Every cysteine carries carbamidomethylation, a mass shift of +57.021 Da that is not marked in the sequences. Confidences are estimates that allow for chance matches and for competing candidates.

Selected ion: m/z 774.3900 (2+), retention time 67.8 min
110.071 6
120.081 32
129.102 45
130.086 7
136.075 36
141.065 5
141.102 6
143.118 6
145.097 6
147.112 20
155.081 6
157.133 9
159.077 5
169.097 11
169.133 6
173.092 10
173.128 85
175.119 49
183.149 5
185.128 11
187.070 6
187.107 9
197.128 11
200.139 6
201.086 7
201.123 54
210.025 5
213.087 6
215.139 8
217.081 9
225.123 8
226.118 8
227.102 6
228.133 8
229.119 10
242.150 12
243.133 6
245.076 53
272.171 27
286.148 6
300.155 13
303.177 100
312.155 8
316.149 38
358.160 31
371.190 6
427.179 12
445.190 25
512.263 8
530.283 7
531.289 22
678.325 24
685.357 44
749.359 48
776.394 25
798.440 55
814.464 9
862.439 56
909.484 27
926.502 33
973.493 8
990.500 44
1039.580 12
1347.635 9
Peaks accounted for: 175.12 = y1 | 303.18 = y2 | 531.29 = y4 | 678.33 = y5 | 749.36 = y6 | 862.44 = y7 | 990.50 = y8 | 201.12 = b2 | 316.15 = b3 | 445.19 = b4 | 286.15 = y2-NH3 | 685.36 = y6-CH4SO | 798.44 = y7-CH4SO | 926.50 = y8-CH4SO | 1039.58 = y9-CH4SO | 427.18 = b4-H2O | 173.13 = a2 | 157.13 = int. LA-CO | 185.13 = int. LA | 215.14 = int. EL-CO | 217.08 = int. DE-CO | 225.12 = int. EL-H2O | 229.12 = int. LD | 242.15 = int. LQ | 243.13 = int. EL | 245.08 = int. DE | 358.16 = int. LDE | 371.19 = int. ELQ
Proposed peptides:
#1 SLDELQLAM[Oxidation]LDQR	almost certain, 99%
Formula: C64H110N18O24S
Calculated mass: 1546.7661 Da
Precursor mass error: -0.4 ppm
Share of listed intensity explained: 67%
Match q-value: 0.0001
Precursor neutral mass: 1546.765 Da
Order not fixed by the main ion series: S1-L2, L10-D11

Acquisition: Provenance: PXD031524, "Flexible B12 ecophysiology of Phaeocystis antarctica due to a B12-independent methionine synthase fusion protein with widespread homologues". Sample source (organism): Phaeocystis antarctica. Tryptic digests of culture proteins; trap and C18 reverse-phase nano-LC (140 min gradient) on a Q Exactive Orbitrap, data-dependent top-10 MS2, label-free. The proteins had been digested by trypsin. Analysis was carried out on Q Exactive.